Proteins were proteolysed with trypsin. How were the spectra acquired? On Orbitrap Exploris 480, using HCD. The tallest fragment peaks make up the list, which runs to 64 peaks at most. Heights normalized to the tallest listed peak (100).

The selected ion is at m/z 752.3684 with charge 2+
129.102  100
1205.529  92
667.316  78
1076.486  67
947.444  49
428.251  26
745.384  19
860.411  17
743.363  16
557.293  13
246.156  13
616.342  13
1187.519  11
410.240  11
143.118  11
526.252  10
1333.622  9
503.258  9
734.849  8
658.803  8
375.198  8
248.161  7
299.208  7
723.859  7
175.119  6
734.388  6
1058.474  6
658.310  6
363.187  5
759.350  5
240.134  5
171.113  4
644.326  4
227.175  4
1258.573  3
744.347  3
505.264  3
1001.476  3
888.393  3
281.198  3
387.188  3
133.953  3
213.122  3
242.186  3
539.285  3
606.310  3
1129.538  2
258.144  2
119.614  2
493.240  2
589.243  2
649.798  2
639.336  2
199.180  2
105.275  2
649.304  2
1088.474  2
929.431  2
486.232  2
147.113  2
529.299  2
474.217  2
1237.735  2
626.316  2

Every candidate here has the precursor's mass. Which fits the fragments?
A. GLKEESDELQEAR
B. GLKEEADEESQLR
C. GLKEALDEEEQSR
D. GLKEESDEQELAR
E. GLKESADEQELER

Choose A, GLKEESDELQEAR. How many b and y ions match? 23 for A, 14 for B, 10 for C, 20 for D and 9 for E.

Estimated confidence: 99%
Identified fragments: [(175.119, "y1"), (246.156, "y2"), (375.198, "y3"), (503.258, "y4"), (616.342, "y5"), (745.384, "y6"), (860.411, "y7"), (947.444, "y8"), (1076.486, "y9"), (1205.529, "y10"), (1333.622, "y11"), (667.316, "y11++"), (723.859, "y12++"), (171.113, "b2"), (299.208, "b3"), (428.251, "b4"), (557.293, "b5"), (644.326, "b6"), (759.350, "b7"), (888.393, "b8"), (1001.476, "b9"), (1129.538, "b10"), (1258.573, "b11"), (486.232, "y4-NH3"), (929.431, "y8-H2O"), (1058.474, "y9-H2O"), (1187.519, "y10-H2O"), (658.310, "y11-H2O++"), (658.803, "y11-NH3++"), (281.198, "b3-H2O"), (410.240, "b4-H2O"), (539.285, "b5-H2O"), (626.316, "b6-H2O"), (143.118, "a2"), (529.299, "a5"), (743.363, "p-H2O++"), (240.134, "internal KE-H2O"), (242.186, "internal LK"), (258.144, "internal KE"), (387.188, "internal KEE"), (474.217, "internal KEES")]